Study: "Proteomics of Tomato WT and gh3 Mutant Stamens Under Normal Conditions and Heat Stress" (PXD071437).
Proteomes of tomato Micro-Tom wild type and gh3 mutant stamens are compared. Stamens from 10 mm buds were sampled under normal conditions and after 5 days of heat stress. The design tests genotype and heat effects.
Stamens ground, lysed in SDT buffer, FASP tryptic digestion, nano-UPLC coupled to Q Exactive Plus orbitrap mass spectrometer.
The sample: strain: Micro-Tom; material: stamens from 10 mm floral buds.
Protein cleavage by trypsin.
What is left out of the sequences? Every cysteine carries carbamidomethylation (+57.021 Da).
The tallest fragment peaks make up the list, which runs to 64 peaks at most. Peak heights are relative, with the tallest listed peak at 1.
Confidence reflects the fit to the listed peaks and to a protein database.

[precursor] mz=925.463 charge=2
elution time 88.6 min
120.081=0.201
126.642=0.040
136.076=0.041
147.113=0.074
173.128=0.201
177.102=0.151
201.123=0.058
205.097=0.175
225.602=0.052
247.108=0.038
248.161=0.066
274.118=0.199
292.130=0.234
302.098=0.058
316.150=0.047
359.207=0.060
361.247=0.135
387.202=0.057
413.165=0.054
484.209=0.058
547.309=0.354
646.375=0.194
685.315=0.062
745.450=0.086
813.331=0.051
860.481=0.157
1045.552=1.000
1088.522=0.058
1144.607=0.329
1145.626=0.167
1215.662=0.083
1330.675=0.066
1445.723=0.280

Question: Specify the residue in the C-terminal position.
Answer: K, lysine.

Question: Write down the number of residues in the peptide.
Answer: It contains 18 residues.

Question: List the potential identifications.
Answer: GFSIDDAVGQDVVGELTK, confident, 99%

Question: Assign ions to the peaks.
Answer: imm(F) (120.08), y1 (147.11), SI-CO internal (173.13), a2 (177.10), SI internal (201.12), b2 (205.10), y2 (248.16), b3-H2O (274.12), b3 (292.13), DDA internal (302.10), SID internal (316.15), y3 (361.25), b4-H2O (387.20), y5 (547.31), y6 (646.38), y7 (745.45), y8 (860.48), y10 (1045.55), y11 (1144.61), y12 (1215.66), y13 (1330.68), y14 (1445.72)